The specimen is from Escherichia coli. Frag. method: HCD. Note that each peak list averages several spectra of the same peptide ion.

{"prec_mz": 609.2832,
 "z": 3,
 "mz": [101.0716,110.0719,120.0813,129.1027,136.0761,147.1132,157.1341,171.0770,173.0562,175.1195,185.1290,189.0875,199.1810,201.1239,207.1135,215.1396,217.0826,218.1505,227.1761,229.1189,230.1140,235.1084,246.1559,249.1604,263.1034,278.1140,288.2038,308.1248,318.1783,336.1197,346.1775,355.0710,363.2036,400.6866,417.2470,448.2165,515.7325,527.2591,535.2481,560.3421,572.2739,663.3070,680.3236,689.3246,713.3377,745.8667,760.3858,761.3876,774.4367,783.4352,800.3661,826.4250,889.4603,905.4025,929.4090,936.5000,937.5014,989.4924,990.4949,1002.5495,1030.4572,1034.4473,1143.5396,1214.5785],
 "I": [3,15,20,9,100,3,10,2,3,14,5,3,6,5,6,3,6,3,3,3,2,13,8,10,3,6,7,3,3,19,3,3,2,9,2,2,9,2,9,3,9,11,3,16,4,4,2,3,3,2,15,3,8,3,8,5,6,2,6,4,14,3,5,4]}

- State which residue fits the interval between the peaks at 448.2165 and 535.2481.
  The two peaks differ by 87.0316; this matches serine (S), residue mass 87.0320.

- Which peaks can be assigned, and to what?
  136.08 immonium Y, 336.12 b3, 689.32 y12 2+, 110.07 immonium H, 800.37 y7, 1030.46 y9, 175.12 y1, 235.11 int YA, 663.31 y6, 157.13 int AL-CO, 535.25 y5, 572.27 y10 2+, 400.69 y7 2+, 515.73 y9 2+, 929.41 y8, 207.11 int YA-CO, 185.13 int AL, 1143.54 y10, 1214.58 y11, 745.87 y13 2+, 173.06 b2, 308.12 a3, 215.14 int LT, 101.07 immonium Q, 680.32 y12-H2O 2+, 448.22 y4

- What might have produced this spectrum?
  DGYIYALTEHQSSADR
Estimated confidence: 99%
Alternative assignments: -

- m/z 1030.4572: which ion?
  m/z 1030.4572 is identified as y9, representing the last 9 residues (TEHQSSADR), charge 1+.

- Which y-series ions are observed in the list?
  y1, y4, y5, y6, y7, y8, y9, y10, y11, y12 and y13.

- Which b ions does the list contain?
  b2 and b3.